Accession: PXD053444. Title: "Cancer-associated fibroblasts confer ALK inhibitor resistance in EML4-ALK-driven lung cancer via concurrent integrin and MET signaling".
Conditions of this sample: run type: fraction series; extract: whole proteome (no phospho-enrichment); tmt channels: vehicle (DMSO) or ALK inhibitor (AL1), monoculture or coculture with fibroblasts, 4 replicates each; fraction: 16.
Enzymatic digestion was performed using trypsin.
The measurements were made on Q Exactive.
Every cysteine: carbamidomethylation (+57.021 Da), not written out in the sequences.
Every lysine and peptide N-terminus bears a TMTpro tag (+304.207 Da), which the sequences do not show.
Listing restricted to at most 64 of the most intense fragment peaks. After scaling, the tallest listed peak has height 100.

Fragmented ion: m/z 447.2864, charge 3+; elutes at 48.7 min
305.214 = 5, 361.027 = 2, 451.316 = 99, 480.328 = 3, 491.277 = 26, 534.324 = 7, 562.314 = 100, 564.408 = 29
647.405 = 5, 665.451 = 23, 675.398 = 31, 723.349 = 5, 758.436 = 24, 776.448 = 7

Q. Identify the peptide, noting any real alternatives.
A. DAAITLK
Probability: 0.99

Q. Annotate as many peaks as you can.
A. 451.316 -> y1; 564.408 -> y2; 665.451 -> y3; 491.277 -> b2; 562.314 -> b3; 675.398 -> b4; 776.448 -> b5; 758.436 -> b5-H2O; 534.324 -> a3; 647.405 -> a4; 305.214 -> tag ion

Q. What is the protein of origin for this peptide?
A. Rho GTPase-activating protein 1 (ARHGAP1, Q07960), residues 405 to 411.

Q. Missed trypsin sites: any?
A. There are none.

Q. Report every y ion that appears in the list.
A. y1, y2 and y3.

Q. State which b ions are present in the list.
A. b2, b3, b4 and b5.